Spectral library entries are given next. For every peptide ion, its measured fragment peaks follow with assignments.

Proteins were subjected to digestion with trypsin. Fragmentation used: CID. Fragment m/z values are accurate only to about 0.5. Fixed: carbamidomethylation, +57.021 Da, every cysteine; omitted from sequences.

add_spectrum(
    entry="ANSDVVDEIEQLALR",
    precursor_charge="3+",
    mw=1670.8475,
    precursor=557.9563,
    mz_values=np.array([288.18,359.25,365.31,403.14,421.67,456.49,458.10,458.73,460.06,460.72,472.38,473.96,475.47,476.07,478.18,486.10,487.18,491.19,501.16,507.74,517.59,522.11,523.14,526.94,529.74,531.30,535.35,536.87,537.99,540.04,541.23,543.90,545.81,546.67,547.94,549.01,549.76,551.08,569.16,586.26,587.25,593.11,593.81,600.45,601.27,637.29,642.81,648.40,657.34,658.07,684.30,688.45,690.79,692.94,693.80,701.38,729.52,730.38,743.96,749.46,752.31,830.35,1200.50,1201.60]),
    intensity_values=np.array([0.42,0.56,0.12,0.11,0.19,0.10,0.13,0.14,0.15,0.11,0.46,0.16,0.13,0.10,0.11,0.13,0.32,0.10,0.12,0.11,0.19,0.23,0.55,0.11,0.14,0.18,0.28,0.39,0.12,1.00,0.31,0.53,0.57,0.19,0.36,0.60,0.24,0.20,0.13,0.39,0.13,0.15,0.12,0.37,0.14,0.11,0.12,0.12,0.54,0.10,0.31,0.10,0.11,0.84,0.16,0.10,0.62,0.50,0.28,0.24,0.13,0.24,0.26,0.16]),
    ann=["y(2)","y(3)","y(6)^2","","y(7)^2","","","","","","y(4) or b(9)^2","","","","","","b(5)","","","","","","","","","","","b(10)^2","","","","y(9)^2","","","","","","","","b(6)","b(6)+i","","y(10)^2","y(5)","y(5)+i","","y(11)^2","b(12)-18^2","b(12)^2","","","","","b(13)^2","","b(7)","y(6)","","y(13)^2","b(14)^2","","b(8)","b(11)","b(11)+i"]
)
Chance of being right: 99%

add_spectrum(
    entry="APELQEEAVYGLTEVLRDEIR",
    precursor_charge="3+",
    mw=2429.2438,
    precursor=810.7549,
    mz_values=np.array([411.26,539.24,651.04,668.20,688.28,691.31,692.32,694.93,713.71,716.37,729.72,732.54,738.37,739.48,747.80,756.21,758.31,759.55,761.29,767.33,768.37,769.52,771.81,775.26,776.46,777.71,780.46,781.74,782.60,783.44,784.44,785.15,787.20,788.36,790.50,792.45,793.45,796.62,797.38,798.67,799.52,801.07,802.17,817.61,861.41,882.05,882.91,946.75,947.50,952.54,953.51,988.95,1001.75,1002.68,1007.66,1010.76,1011.86,1067.20,1068.12,1072.18,1102.06,1122.84,1131.83,1142.62]),
    intensity_values=np.array([0.08,0.07,0.07,0.07,0.07,0.15,0.08,0.07,0.07,0.07,0.07,0.28,0.10,0.08,0.09,0.07,0.09,0.08,0.27,0.08,0.07,0.11,0.10,0.27,0.12,0.07,0.10,0.25,0.14,0.12,0.10,0.11,0.62,0.10,0.07,0.27,0.30,0.10,0.14,0.36,0.15,0.22,0.17,0.10,0.12,0.30,0.07,0.80,0.14,0.08,0.08,0.07,0.22,0.08,0.10,1.00,0.09,0.71,0.14,0.17,0.09,0.10,0.64,0.07]),
    ann=["b(4)","b(5)","","","y(5)","","","","","","","y(12)^2","","","","","","","","","","","","","","","","","","","","","y(20)^3","","","","","","b(7)","","","","","y(14)^2","","y(15)^2","","y(16)^2","","","","","","","b(18)^2","y(17)^2","","y(18)^2","","b(19)^2","","","y(19)^2",""]
)
Chance of being right: 99%

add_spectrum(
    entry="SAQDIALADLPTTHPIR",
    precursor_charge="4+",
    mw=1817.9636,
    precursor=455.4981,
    mz_values=np.array([199.02,227.14,229.06,293.60,322.16,350.17,369.25,371.15,374.19,382.26,385.54,386.23,395.87,397.18,399.24,402.01,406.11,409.93,411.41,412.30,414.20,419.06,420.19,426.29,427.26,428.98,429.98,431.05,432.26,434.39,435.63,437.05,437.99,439.01,443.01,444.13,445.95,446.83,449.12,467.90,499.61,513.19,514.24,515.22,525.39,526.32,533.67,549.14,554.42,561.04,561.99,586.29,587.28,600.20,617.48,618.51,626.61,634.35,635.31,668.37,683.39,684.37,699.34,885.46]),
    intensity_values=np.array([0.06,0.12,0.10,0.09,0.09,0.45,0.08,0.10,0.20,0.09,0.27,0.09,0.06,0.10,0.05,0.15,0.12,0.06,0.60,0.18,0.07,0.11,0.13,0.06,0.05,0.06,0.08,0.05,0.06,0.12,0.21,0.30,0.24,0.08,0.12,0.14,0.34,0.41,0.27,0.13,0.06,0.20,0.06,0.09,0.71,0.12,0.16,0.06,0.08,1.00,0.17,0.22,0.08,0.07,0.24,0.08,0.06,0.08,0.05,0.08,0.29,0.14,0.08,0.07]),
    ann=["","","","","","","","","a(4) or y(10)^3","","","","","","","b(4)","","","y(7)^2","","","","","","","","","","","b(9)-18^2","","","","","","","","","","y(8)^2","","","","b(5)","y(9)^2","","","","","y(10)^2","","b(6)","b(6)+i","","y(11)^2","","","","","","","","b(7)","b(9)"]
)
Chance of being right: 99%

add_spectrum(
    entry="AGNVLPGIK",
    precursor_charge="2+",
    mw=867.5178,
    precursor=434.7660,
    mz_values=np.array([147.04,178.08,186.07,214.05,243.03,244.17,262.09,297.15,314.12,315.14,317.10,324.95,327.13,340.79,342.18,343.11,353.94,362.06,367.08,369.26,370.84,371.78,377.68,399.46,400.99,407.72,408.49,410.22,413.04,414.20,415.30,416.08,417.02,418.04,418.97,422.93,425.60,426.35,427.12,438.18,455.23,456.17,501.80,509.37,519.53,527.35,528.33,529.32,539.02,552.34,554.27,555.31,606.40,607.34,626.43,627.46,653.23,705.51,706.30,722.35,723.42,740.43,741.44,797.47]),
    intensity_values=np.array([0.04,0.09,0.03,0.05,0.11,0.02,0.04,0.02,0.34,0.06,0.02,0.02,0.02,0.01,0.51,0.05,0.02,0.02,0.02,0.02,0.46,0.02,0.02,0.56,0.04,0.03,0.05,0.08,0.02,0.37,0.07,0.02,0.14,0.21,0.03,0.02,0.27,0.35,0.07,0.04,0.16,0.04,0.02,0.03,0.03,1.00,0.23,0.02,0.02,0.02,0.05,0.02,0.05,0.06,0.20,0.08,0.02,0.04,0.02,0.07,0.04,0.06,0.03,0.03]),
    ann=["y(1)","","","","b(3)","","","","y(6)^2 or a(4)","","y(3)","","","","b(4)","","","","","","y(7)^2","","","y(8)^2","","","","","","y(4)","y(4)+i","","","","","","prec-18^2","","","b(5)-17","b(5)","b(5)+i","","","","y(5)","y(5)+i","","","","","","","","y(6)","y(6)+i","","","","b(8)","","y(7)","y(7)+i","y(8)"]
)
Chance of being right: 90%
Other contenders: AGNVIPGIK (confidence 5%)